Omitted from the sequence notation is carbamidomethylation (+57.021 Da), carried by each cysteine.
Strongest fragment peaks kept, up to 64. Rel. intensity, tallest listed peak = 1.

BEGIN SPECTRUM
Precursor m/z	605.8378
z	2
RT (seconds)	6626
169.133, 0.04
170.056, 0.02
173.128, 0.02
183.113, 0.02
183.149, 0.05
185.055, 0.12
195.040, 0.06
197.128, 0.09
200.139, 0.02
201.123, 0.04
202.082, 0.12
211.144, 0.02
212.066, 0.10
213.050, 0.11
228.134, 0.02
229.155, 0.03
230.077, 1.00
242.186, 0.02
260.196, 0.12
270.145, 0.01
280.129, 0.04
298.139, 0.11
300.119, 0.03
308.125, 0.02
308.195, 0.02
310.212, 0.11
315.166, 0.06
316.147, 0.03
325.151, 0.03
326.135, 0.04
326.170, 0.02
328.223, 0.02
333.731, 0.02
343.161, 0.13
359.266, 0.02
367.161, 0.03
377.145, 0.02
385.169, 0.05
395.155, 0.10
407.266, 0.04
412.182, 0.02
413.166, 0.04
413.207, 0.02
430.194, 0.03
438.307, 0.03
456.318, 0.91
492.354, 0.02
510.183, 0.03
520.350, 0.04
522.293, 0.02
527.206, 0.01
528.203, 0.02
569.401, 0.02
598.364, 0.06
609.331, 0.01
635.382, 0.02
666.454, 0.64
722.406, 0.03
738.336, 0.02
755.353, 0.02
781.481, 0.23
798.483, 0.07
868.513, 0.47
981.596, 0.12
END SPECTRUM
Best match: DNLSDPIPVLK
Estimated confidence: near certain, 99%
Mods: none
Calculated mass: 1209.6605 Da
Mass error: +0.4 ppm
Share of listed intensity explained: 86%
Bond coverage: 8 of 10
Protein match: Heterodisulfide reductase subunit B (hdrB, O66718)
Protein positions: 316-326
Observed mass: 1209.661 Da
Order taken from the database: D1-N2, L10-K11
Marked peaks:
ion	m/z
b2	230.077
y4	456.318
y6	666.454
y8	868.513
y7	781.481
b3	343.161
a2	202.082
y2	260.196
y9	981.596
b2-NH3	213.050
int LSD-H2O	298.139
int IPV	310.212
b2-H2O	212.066
int PV	197.128
a3	315.166
int PI-CO	183.149
int PIPV	407.266
int PIPVL	520.350
b3-NH3	326.135
b4-NH3	413.166
int LS	201.123
int PV-CO	169.133
int LSD	316.147
b4	430.194
y4-H2O	438.307
int SDP	300.119
b3-H2O	325.151
int PI	211.144
b4-H2O	412.182
int NL-CO	200.139
b7-NH3	738.336
y3	359.266
int LS-CO	173.128
int NL	228.134
y5	569.401
y6++	333.731
y2-H2O	242.186
b7	755.353
int DPI	326.170
int LS-H2O	183.113
int PIP	308.195
b5-H2O	527.206

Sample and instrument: The sample material stems from Aquifex aeolicus. Proteins were subjected to digestion with trypsin. How were the spectra acquired? On Q Exactive, using HCD.